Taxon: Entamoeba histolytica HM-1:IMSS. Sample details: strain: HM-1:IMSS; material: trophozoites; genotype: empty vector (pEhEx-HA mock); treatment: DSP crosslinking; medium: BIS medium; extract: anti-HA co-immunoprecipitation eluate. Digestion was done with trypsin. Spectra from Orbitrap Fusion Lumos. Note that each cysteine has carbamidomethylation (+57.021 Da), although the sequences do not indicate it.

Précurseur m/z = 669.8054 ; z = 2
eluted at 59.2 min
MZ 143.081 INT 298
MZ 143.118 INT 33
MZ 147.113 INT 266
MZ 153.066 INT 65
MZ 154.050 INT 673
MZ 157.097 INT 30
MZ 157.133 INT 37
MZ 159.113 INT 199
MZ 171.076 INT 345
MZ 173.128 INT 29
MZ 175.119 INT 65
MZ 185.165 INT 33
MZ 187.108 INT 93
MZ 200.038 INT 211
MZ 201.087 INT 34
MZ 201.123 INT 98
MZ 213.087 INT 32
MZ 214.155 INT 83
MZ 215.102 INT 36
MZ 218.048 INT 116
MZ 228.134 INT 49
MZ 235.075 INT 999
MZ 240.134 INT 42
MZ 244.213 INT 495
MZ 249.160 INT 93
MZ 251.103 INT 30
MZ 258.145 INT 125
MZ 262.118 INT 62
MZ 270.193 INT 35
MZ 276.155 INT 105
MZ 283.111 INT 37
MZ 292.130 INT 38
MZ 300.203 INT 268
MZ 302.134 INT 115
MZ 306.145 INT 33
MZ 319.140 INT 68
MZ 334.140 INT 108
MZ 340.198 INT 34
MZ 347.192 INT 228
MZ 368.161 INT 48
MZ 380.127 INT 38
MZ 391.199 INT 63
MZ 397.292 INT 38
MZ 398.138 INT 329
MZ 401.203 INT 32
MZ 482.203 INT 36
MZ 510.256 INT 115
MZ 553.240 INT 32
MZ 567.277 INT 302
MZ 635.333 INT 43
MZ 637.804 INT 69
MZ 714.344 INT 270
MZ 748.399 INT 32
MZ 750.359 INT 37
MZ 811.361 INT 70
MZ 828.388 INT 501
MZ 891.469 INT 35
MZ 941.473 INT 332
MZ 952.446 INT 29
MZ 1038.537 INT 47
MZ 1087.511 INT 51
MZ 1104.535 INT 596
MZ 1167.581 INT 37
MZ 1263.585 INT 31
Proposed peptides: {"SM(ox)YLNFGYAEK": 0.99}
Mods: oxidation on M2
Calculated monoisotopic mass: 1337.5962 Da
Precursor error: +0.0 ppm
Explained intensity: 59%
Source protein: glutamine--tRNA ligase (EHI_062700, C4M1P6)
Order not fixed by the main ion series: S1-M2
Fragment annotation: y1 (147.113), b2-CH4SO (171.076), internal AE (201.087), internal LN (228.134), b2 (235.075), y2-H2O (258.145), internal NF (262.118), y2 (276.155), internal GYA (292.130), internal NFG (319.140), b3-CH4SO (334.140), y3 (347.192), internal FGY (368.161), b3-H2O (380.127), internal YLN (391.199), b3 (398.138), internal NFGY (482.203), y4 (510.256), y5 (567.277), parent-CH4SO²⁺ (637.804), y6 (714.344), y7-NH3 (811.361), y7 (828.388), y8 (941.473), y9-NH3 (1087.511), y9 (1104.535)